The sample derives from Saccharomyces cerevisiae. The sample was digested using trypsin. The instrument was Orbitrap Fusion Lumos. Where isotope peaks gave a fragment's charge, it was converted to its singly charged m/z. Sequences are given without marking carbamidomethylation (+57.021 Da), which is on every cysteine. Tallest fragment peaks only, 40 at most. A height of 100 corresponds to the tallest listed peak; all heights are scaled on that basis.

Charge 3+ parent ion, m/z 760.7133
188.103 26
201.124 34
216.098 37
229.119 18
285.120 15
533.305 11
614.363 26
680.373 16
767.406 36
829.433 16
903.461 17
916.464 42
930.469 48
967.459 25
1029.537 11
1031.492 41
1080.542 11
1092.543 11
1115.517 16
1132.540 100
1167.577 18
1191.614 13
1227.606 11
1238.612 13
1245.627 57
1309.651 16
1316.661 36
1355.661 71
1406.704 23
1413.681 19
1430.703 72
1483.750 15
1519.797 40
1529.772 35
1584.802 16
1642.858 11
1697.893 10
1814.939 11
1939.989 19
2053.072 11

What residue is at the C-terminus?
Lysine, K.

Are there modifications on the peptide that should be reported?
Modifications to report: none.

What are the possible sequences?
NTSYATLVNALTDSGNFNHLK (almost certain)

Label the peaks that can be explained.
y10: 1132.540
y13: 1430.703
y11: 1245.627
y8: 916.464
y9: 1031.492
b2: 216.098
y12: 1316.661
y14: 1529.772
a2: 188.103
y13-NH3: 1413.681
y10-NH3: 1115.517
y7: 829.433
b3-H2O: 285.120
y15: 1642.858
y11-H2O: 1227.606
y17: 1814.939

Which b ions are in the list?
b2.

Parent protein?
Meiotic sister-chromatid recombination protein 6, mitochondrial (MSC6, Q08818), residues 371 to 391.